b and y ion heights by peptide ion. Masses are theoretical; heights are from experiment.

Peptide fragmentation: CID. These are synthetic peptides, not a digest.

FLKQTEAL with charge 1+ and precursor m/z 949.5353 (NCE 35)
332.182 1 y3
389.255 4 b3
433.229 1 y4
517.313 30 b4
561.288 13 y5
618.361 14 b5
689.383 45 y6
747.404 63 b6
802.467 3 y7
818.441 100 b7

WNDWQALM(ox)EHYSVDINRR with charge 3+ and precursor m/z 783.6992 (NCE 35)
279.677 8 y4²⁺
301.130 6 b2
331.220 4 y2
337.191 3 y5²⁺
416.156 13 b3
430.241 6 y7²⁺
445.263 3 y3
511.773 10 y8²⁺
558.347 10 y4
580.302 19 y9²⁺
602.236 13 b4
664.280 5 b10²⁺
673.374 6 y5
718.341 28 y11²⁺
730.294 18 b5
745.812 6 b11²⁺
772.442 58 y6
774.883 100 y12²⁺
789.328 1 b12²⁺
801.331 2 b6
810.402 57 y13²⁺
838.862 2 b13²⁺
859.474 5 y7
874.431 48 y14²⁺
896.375 3 b14²⁺
914.416 7 b7
952.917 5 b15²⁺
967.471 60 y15²⁺
1009.939 10 b16²⁺
1022.538 3 y8
1061.451 2 b8
1087.989 18 b17²⁺
1159.597 3 y9
1190.494 2 b9
1490.616 1 b11

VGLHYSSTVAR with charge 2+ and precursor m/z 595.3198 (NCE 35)
175.119 2 y1
246.156 2 y2
267.156 1 y5²⁺
270.181 1 b3
285.655 1 b5²⁺
310.672 1 y6²⁺
329.171 1 b6²⁺
345.224 2 y3
392.203 1 y7²⁺
407.240 19 b4
423.211 1 b8²⁺
446.272 4 y4
460.733 100 y8²⁺
508.264 2 b10²⁺
517.275 11 y9²⁺
533.304 11 y5
545.786 25 y10²⁺
570.303 23 b5
620.336 64 y6
657.336 5 b6
744.367 1 b7
783.400 94 y7
845.415 1 b8
920.458 14 y8
944.484 2 b9
1015.521 4 b10
1033.542 1 y9
1090.564 1 y10

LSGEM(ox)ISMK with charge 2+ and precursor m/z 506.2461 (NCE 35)
147.113 2 y1
201.123 21 b2
258.145 2 b3
278.153 5 y2
313.156 1 y5²⁺
365.185 19 y3
387.187 5 b4
406.188 15 y7²⁺
449.704 20 y8²⁺
478.269 20 y4
534.223 5 b5
625.305 13 y5
647.307 7 b6
734.339 6 b7
754.347 5 y6
811.369 100 y7
865.379 10 b8
898.401 36 y8

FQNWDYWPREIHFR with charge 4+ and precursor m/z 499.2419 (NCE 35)
175.119 2 y1
191.448 1 y4³⁺
230.127 10 y3²⁺
234.462 2 y5³⁺
276.134 32 b2
286.669 37 y4²⁺
318.847 4 y7³⁺
322.187 12 y2
351.190 1 y5²⁺
380.874 7 y8³⁺
390.177 5 b3
429.241 4 y6²⁺
435.228 72 y9³⁺
459.246 8 y3
473.570 8 y10³⁺
477.767 83 y7²⁺
535.597 14 y11³⁺
558.260 3 b12³⁺
570.807 41 y8²⁺
576.257 3 b4
607.283 2 b13³⁺
616.297 9 y13³⁺
652.338 43 y9²⁺
691.283 23 b5
701.373 4 y5
709.852 100 y10²⁺
711.815 19 b10²⁺
768.357 2 b11²⁺
802.891 9 y11²⁺
836.886 1 b12²⁺
854.347 7 b6
857.474 1 y6
859.913 1 y12²⁺
910.421 1 b13²⁺
954.527 1 y7
1040.426 1 b7
1137.479 1 b8
1303.669 1 y9

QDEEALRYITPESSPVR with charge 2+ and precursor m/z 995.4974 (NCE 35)
371.240 1 y3
373.135 1 b3
436.727 1 y8²⁺
458.272 1 y4
493.269 1 y9²⁺
502.178 1 b4
503.235 1 b8²⁺
545.304 14 y5
573.215 1 b5
652.852 1 y11²⁺
674.347 1 y6
686.299 1 b6
709.394 1 y12²⁺
723.349 1 b12²⁺
744.912 14 y13²⁺
766.865 1 b13²⁺
771.400 9 y7
809.433 16 y14²⁺
810.381 1 b14²⁺
842.400 2 b7
858.907 1 b15²⁺
872.447 6 y8
873.955 100 y15²⁺
908.442 1 b16²⁺
931.468 5 y16²⁺
1005.464 1 b8
1118.548 2 b9
1148.595 11 y10
1219.595 3 b10
1304.696 1 y11
1316.648 1 b11
1417.780 1 y12
1445.691 7 b12
1488.817 1 y13
1532.723 1 b13
1617.859 1 y14
1619.755 1 b14
1716.807 1 b15
1746.902 1 y15
1815.876 2 b16
1861.929 1 y16

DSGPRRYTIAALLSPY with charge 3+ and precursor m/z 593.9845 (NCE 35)
182.081 1 y1
260.088 1 b3
279.134 100 y2
335.175 1 b6²⁺
366.166 30 y3
416.707 1 b7²⁺
467.230 1 b8²⁺
479.250 2 y4
513.242 1 b5
523.773 2 b9²⁺
559.291 2 b10²⁺
594.810 1 b11²⁺
634.356 1 y11²⁺
651.352 20 b12²⁺
663.371 1 y6
669.343 1 b6
707.894 65 b13²⁺
712.406 1 y12²⁺
734.408 1 y7
760.933 1 y13²⁺
799.936 3 b15²⁺
832.406 1 b7
847.492 1 y8
948.540 1 y9
1111.603 1 y10

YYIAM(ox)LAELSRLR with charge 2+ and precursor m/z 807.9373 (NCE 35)
288.203 10 y2
327.134 40 b2
387.235 5 y6²⁺
440.218 18 b3
444.304 16 y3
479.296 7 y8²⁺
511.255 16 b4
531.336 16 y4
588.332 11 y10²⁺
644.420 100 y5
658.291 21 b5
664.339 13 b11²⁺
726.406 17 y12²⁺
771.375 35 b6
773.463 33 y6
842.412 12 b7
844.500 17 y7
957.584 15 y8
971.454 16 b8
1084.538 8 b9
1104.619 5 y9
1171.570 1 b10
1175.656 6 y10
1327.672 14 b11
1440.755 48 b12

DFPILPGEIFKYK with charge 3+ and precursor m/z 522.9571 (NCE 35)
263.103 12 b2
310.176 1 y2
349.715 1 y5²⁺
360.155 1 b3
442.747 1 y7²⁺
473.239 1 b4
491.274 2 y8²⁺
547.816 1 y9²⁺
585.340 1 y4
586.324 1 b5
604.358 5 y10²⁺
629.348 1 b11²⁺
652.884 100 y11²⁺
683.376 1 b6
726.419 1 y12²⁺
740.398 1 b7
981.540 1 y8
982.524 1 b9

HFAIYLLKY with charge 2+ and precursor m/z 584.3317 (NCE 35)
182.081 2 y1
235.132 1 b4²⁺
268.676 1 y4²⁺
285.135 26 b2
310.176 20 y2
350.207 1 y5²⁺
356.172 4 b3
373.205 2 b6²⁺
406.749 1 y6²⁺
423.260 6 y3
429.747 1 b7²⁺
442.268 1 y7²⁺
469.256 8 b4
493.795 2 b8²⁺
515.802 1 y8²⁺
536.344 3 y4
632.319 14 b5
699.408 8 y5
745.403 45 b6
812.492 7 y6
858.487 100 b7
883.529 36 y7
986.582 6 b8
1030.597 16 y8

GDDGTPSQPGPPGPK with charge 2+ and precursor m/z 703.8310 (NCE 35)
244.166 1 y2
288.083 1 b3
301.187 1 y3
345.104 1 b4
389.216 1 y8²⁺
398.240 1 y4
432.732 1 y9²⁺
446.152 19 b5
481.259 15 y10²⁺
495.293 4 y5
531.783 2 y11²⁺
543.205 1 b6
552.314 1 y6
560.293 3 y12²⁺
617.807 2 y13²⁺
630.237 2 b7
649.367 68 y7
675.320 1 y14²⁺
758.295 21 b8
777.425 4 y8
855.348 1 b9
864.457 3 y9
912.369 2 b10
961.510 100 y10
1009.422 1 b11
1062.558 1 y11
1106.475 1 b12
1119.579 1 y12
1163.496 1 b13
1260.549 1 b14

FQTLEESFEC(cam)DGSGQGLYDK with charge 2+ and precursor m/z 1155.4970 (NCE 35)
377.182 1 b3
425.203 40 y3
490.266 3 b4
520.238 2 y10²⁺
538.287 12 y4
595.309 50 y5
600.253 1 y11²⁺
619.309 10 b5
664.775 3 y12²⁺
723.367 9 y6
738.309 1 y13²⁺
748.351 18 b6
780.389 46 y7
835.383 17 b7
846.346 2 y15²⁺
867.421 19 y8
924.442 75 y9
967.410 13 y17²⁺
982.452 17 b8
1017.933 38 y18²⁺
1039.469 39 y10
1081.963 2 y19²⁺
1111.494 39 b9
1199.500 100 y11
1271.525 13 b10
1328.542 89 y12
1386.552 34 b11
1443.573 8 b12
1475.611 64 y13
1530.605 16 b13
1562.643 81 y14
1587.627 5 b14
1691.685 46 y15
1715.685 19 b15
1772.707 6 b16
1820.728 31 y16
1885.791 26 b17
1933.812 10 y17